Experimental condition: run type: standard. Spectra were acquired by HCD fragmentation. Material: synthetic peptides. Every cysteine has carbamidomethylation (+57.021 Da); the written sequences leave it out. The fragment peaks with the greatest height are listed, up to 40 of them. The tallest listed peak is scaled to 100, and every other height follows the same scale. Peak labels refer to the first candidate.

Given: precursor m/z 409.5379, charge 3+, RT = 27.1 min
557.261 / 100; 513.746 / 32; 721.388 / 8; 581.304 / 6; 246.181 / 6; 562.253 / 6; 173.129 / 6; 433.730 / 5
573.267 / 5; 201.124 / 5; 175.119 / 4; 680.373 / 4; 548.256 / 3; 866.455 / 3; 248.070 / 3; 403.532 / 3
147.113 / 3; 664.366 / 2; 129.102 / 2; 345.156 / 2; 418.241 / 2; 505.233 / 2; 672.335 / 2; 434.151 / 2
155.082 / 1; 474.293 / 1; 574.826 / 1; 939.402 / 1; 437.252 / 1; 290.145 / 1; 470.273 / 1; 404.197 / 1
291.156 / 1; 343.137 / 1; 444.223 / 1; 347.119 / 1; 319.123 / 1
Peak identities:
ion	m/z
y1+	175.119
y2+	290.145
y3+	418.241
y4+	581.304
y4++	291.156
y5+	680.373
y6+	866.455
y6++	433.730
y7++	513.746
y8++	557.261
b2+	201.124
y7-NH3++	505.233
y8-H2O++	548.256
a2+	173.129
prec-H2O+++	403.532
int SC	248.070
int CW-CO	319.123
int CW	347.119
int SCW	434.151
Assignment: LSCWVYKDR (almost certain)
Mods: only the fixed ones
Calculated monoisotopic mass: 1225.5914 Da
Cleavages seen: 8 of 8
Neutral mass: 1225.592 Da